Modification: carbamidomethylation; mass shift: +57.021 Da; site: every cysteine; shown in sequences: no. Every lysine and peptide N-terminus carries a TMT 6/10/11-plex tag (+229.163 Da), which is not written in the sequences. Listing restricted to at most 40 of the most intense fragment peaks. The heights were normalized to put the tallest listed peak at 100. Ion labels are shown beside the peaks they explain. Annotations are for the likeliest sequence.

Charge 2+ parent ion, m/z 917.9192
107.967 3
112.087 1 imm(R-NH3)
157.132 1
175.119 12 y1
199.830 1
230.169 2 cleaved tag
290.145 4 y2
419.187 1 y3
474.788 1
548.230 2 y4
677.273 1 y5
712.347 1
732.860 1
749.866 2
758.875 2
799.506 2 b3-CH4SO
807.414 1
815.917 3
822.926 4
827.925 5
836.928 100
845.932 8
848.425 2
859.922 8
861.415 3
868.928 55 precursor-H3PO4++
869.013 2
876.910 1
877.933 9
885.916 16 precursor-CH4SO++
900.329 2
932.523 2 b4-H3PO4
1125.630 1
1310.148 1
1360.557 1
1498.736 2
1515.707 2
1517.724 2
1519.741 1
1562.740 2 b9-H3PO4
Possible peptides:
1. M(ox)KES(ph)QEEEDR	0.99
Mods: oxidation on M1 and phosphorylation on S4
Calculated monoisotopic mass: 1833.8222 Da
Precursor error: +0.9 ppm
Matched intensity: 37%
Backbone bonds with an ion: 5 of 9
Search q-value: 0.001
Neutral mass: 1833.824 Da
Residues whose order the peaks leave open: M1-Q5

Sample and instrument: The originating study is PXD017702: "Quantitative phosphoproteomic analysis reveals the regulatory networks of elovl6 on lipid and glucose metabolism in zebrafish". The sample material stems from Danio rerio. Recorded for this sample: material: liver; extract: IMAC phosphopeptide enrichment; tmt mix: wild type and elovl6 knockout livers. Digested with trypsin. The fragmentation method was HCD, and the measurements were made on Q Exactive Plus.